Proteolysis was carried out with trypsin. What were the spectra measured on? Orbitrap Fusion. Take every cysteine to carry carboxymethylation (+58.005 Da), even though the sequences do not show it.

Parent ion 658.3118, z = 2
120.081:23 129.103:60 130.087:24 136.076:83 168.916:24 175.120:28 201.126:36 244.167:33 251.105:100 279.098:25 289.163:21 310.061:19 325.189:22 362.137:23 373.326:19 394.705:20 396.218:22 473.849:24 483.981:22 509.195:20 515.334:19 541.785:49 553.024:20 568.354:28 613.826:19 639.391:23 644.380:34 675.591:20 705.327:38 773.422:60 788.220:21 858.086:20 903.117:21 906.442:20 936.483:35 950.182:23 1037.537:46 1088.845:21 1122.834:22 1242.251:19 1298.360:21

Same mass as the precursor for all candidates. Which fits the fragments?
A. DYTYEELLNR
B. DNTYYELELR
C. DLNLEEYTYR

Choose A, DYTYEELLNR. b and y ions with a match: 8 for A, 1 for B and 1 for C.

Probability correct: 99%
Labelled peaks: a2 at 251.105, immonium Y at 136.076, y6 at 773.422, y8 at 1037.537, y7 at 936.483, y5 at 644.380, y1 at 175.120, b2 at 279.098, b3-H2O at 362.137, y2 at 289.163, y4 at 515.334